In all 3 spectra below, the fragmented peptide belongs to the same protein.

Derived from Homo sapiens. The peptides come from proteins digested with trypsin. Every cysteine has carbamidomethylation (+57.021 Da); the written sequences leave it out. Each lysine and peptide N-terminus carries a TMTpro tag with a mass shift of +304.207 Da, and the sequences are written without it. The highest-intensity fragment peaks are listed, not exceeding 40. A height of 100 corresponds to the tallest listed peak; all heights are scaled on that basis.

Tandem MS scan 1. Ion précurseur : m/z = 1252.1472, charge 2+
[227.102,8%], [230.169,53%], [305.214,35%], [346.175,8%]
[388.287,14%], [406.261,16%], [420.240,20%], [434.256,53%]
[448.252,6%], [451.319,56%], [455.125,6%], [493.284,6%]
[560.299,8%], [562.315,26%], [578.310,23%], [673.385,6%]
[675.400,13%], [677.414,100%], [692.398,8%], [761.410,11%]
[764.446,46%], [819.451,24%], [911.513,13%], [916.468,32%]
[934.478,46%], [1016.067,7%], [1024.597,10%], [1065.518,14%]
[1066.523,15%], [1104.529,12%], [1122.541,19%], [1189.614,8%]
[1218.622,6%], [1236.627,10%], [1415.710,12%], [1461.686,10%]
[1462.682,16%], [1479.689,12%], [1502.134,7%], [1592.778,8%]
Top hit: EQLQDM(+15.99)GLEDLFSPEK (99%)
Fragment assignments:
[227.102,8%] (internal PE), [230.169,53%] (?), [305.214,35%] (cleaved tag), [346.175,8%] (?)
[388.287,14%] (?), [406.261,16%] (a1), [420.240,20%] (?), [434.256,53%] (b1)
[448.252,6%] (?), [451.319,56%] (y1), [455.125,6%] (?), [493.284,6%] (?)
[560.299,8%] (?), [562.315,26%] (b2), [578.310,23%] (?), [673.385,6%] (?)
[675.400,13%] (b3), [677.414,100%] (y3), [692.398,8%] (?), [761.410,11%] (?)
[764.446,46%] (y4), [819.451,24%] (?), [911.513,13%] (y5), [916.468,32%] (?)
[934.478,46%] (?), [1016.067,7%] (?), [1024.597,10%] (y6), [1065.518,14%] (b6)
[1066.523,15%] (b6 isotope), [1104.529,12%] (b7-H2O), [1122.541,19%] (b7), [1189.614,8%] (?)
[1218.622,6%] (?), [1236.627,10%] (?), [1415.710,12%] (?), [1461.686,10%] (b10-H2O)
[1462.682,16%] (b10-H2O isotope), [1479.689,12%] (b10), [1502.134,7%] (?), [1592.778,8%] (b11)

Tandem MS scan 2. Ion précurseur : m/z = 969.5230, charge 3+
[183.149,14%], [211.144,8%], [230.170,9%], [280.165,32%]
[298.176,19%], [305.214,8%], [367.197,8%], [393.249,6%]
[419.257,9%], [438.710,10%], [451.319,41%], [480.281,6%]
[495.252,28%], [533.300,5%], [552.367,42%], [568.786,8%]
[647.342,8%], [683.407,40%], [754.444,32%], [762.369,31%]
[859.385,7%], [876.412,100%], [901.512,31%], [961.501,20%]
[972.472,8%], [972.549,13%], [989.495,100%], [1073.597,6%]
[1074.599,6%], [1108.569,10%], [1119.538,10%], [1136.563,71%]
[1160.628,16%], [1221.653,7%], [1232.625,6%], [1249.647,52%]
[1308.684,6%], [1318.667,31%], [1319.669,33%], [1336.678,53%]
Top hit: NNNDNIFLSPLSISTAFAMTK (99%)
Fragment assignments:
[183.149,14%] (internal PL-CO), [211.144,8%] (internal PL), [230.170,9%] (?), [280.165,32%] (internal LSP-H2O)
[298.176,19%] (internal LSP), [305.214,8%] (cleaved tag), [367.197,8%] (?), [393.249,6%] (?)
[419.257,9%] (b1), [438.710,10%] (?), [451.319,41%] (y1), [480.281,6%] (?)
[495.252,28%] (?), [533.300,5%] (b2), [552.367,42%] (y2), [568.786,8%] (?)
[647.342,8%] (b3), [683.407,40%] (y3), [754.444,32%] (y4), [762.369,31%] (b4)
[859.385,7%] (b5-NH3), [876.412,100%] (b5), [901.512,31%] (y5), [961.501,20%] (a6)
[972.472,8%] (b6-NH3), [972.549,13%] (y6), [989.495,100%] (b6), [1073.597,6%] (y7)
[1074.599,6%] (y7 isotope), [1108.569,10%] (a7), [1119.538,10%] (b7-NH3), [1136.563,71%] (b7)
[1160.628,16%] (y8), [1221.653,7%] (a8), [1232.625,6%] (b8-NH3), [1249.647,52%] (b8)
[1308.684,6%] (a9), [1318.667,31%] (b9-H2O), [1319.669,33%] (b9-H2O isotope), [1336.678,53%] (b9)

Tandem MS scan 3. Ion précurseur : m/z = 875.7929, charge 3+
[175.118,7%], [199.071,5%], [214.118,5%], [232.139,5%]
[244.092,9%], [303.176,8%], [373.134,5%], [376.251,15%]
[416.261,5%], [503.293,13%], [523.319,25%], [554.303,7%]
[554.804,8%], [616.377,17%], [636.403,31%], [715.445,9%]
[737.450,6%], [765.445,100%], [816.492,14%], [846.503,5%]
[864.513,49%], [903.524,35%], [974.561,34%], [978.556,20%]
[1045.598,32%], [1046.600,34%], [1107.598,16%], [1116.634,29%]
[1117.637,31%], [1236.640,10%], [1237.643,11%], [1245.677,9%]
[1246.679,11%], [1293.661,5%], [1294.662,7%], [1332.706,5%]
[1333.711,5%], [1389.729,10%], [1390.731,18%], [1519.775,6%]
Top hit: AFLEVNEEGSEAAASTVISIAGR (99%)
Fragment assignments:
[175.118,7%] (y1), [199.071,5%] (?), [214.118,5%] (internal VN), [232.139,5%] (y2)
[244.092,9%] (internal NE), [303.176,8%] (y3), [373.134,5%] (internal NEE), [376.251,15%] (b1)
[416.261,5%] (y4), [503.293,13%] (y5), [523.319,25%] (b2), [554.303,7%] (?)
[554.804,8%] (?), [616.377,17%] (y6), [636.403,31%] (b3), [715.445,9%] (y7)
[737.450,6%] (a4), [765.445,100%] (b4), [816.492,14%] (y8), [846.503,5%] (b5-H2O)
[864.513,49%] (b5), [903.524,35%] (y9), [974.561,34%] (y10), [978.556,20%] (b6)
[1045.598,32%] (y11), [1046.600,34%] (y11 isotope), [1107.598,16%] (b7), [1116.634,29%] (y12)
[1117.637,31%] (y12 isotope), [1236.640,10%] (b8), [1237.643,11%] (b8 isotope), [1245.677,9%] (y13)
[1246.679,11%] (y13 isotope), [1293.661,5%] (b9), [1294.662,7%] (b9 isotope), [1332.706,5%] (y14)
[1333.711,5%] (y14 isotope), [1389.729,10%] (y15), [1390.731,18%] (?), [1519.775,6%] (?)

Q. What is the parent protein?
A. Antithrombin-III (SERPINC1, P41361, Bos taurus).

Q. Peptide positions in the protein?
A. NNNDNIFLSPLSISTAFAMTK (104-124), EQLQDMGLEDLFSPEK (366-381), AFLEVNEEGSEAAASTVISIAGR (404-426).

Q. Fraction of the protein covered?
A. Sequence coverage is 13% (60 of 465 residues).